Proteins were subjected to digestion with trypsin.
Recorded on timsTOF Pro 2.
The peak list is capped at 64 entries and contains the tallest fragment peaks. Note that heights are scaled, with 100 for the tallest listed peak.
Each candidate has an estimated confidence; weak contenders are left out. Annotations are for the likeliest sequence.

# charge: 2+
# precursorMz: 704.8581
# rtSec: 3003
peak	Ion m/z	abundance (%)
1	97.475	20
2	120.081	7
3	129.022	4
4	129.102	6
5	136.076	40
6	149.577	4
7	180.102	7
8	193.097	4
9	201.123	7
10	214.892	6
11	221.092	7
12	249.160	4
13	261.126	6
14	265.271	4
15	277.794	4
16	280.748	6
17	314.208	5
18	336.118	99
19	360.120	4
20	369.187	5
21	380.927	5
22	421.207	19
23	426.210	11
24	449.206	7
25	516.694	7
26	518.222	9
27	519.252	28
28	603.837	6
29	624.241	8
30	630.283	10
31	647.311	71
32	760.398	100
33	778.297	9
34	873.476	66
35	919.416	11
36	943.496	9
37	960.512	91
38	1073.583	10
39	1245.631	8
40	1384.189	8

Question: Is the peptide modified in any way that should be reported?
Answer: No modifications to list.

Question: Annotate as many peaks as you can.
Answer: 519.252 = y4; 647.311 = y5; 760.398 = y6; 873.476 = y7; 960.512 = y8; 1073.583 = y9; 1245.631 = y11; 221.092 = b2; 336.118 = b3; 449.206 = b4; 630.283 = y5-NH3; 943.496 = y8-NH3; 518.222 = b5-H2O; 193.097 = a2; 421.207 = a4; 201.123 = LS internal; 314.208 = LSL internal; 136.076 = imm. Y

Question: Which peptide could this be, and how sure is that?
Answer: YGDLSLIQSQER
Est. probability: 0.99

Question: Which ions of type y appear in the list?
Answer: y4, y5, y6, y7, y8, y9 and y11.